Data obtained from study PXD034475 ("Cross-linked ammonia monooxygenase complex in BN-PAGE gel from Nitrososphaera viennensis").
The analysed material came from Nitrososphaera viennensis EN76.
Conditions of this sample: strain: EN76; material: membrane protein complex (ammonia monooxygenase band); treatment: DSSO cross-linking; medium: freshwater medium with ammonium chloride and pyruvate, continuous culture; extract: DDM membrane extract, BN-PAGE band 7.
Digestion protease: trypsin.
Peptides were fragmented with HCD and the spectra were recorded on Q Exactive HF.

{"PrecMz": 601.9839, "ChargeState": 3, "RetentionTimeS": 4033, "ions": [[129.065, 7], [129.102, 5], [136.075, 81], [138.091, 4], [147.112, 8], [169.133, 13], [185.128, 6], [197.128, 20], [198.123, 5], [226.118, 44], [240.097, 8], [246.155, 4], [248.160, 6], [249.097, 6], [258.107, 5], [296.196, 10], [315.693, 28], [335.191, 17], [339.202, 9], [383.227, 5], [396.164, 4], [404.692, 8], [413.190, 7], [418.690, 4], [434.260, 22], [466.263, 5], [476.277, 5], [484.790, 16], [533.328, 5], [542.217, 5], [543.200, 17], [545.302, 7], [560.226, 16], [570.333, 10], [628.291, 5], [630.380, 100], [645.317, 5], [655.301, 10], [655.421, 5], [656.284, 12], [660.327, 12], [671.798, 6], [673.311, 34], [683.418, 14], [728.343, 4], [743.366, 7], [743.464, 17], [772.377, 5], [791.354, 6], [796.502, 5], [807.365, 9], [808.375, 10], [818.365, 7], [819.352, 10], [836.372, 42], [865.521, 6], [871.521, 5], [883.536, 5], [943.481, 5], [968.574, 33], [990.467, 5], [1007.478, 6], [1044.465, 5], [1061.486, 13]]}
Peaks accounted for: 147.112 [y1]; 248.160 [y2]; 335.191 [y3]; 434.260 [y4]; 533.328 [y5]; 630.380 [y6]; 315.693 [y6++]; 743.464 [y7]; 871.521 [y8]; 968.574 [y9]; 484.790 [y9++]; 413.190 [b3]; 560.226 [b4]; 673.311 [b5]; 836.372 [b6]; 418.690 [b6++]; 1061.486 [b8]; 129.102 [y1-H2O]; 476.277 [y9-NH3++]; 249.097 [b2-NH3]; 396.164 [b3-NH3]; 542.217 [b4-H2O]; 543.200 [b4-NH3]; 655.301 [b5-H2O]; 656.284 [b5-NH3]; 772.377 [b6-CH4SO]; 818.365 [b6-H2O]; 819.352 [b6-NH3]; 1044.465 [b8-NH3]; 645.317 [a5]; 808.375 [a6]; 169.133 [int(PV-CO)]; 197.128 [int(PV)]; 198.123 [int(PQ-CO)]; 226.118 [int(PQ)]; 296.196 [int(PVV)]; 339.202 [int(PQI)]; 383.227 [int(PVVS)]; 136.075 [Imm-Y]
Peptide candidates:
  QHFM(ox)LYPQIPVVSTK (confidence 99%)
Explained intensity: 80%
Bond coverage: 12 of 14
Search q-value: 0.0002
Protein: DNA-directed RNA polymerase subunit beta (rpoB, A0A060HG39)
Organism: Nitrososphaera viennensis
Precursor neutral mass: 1802.930 Da
Residues the ladder does not order: Q1-F3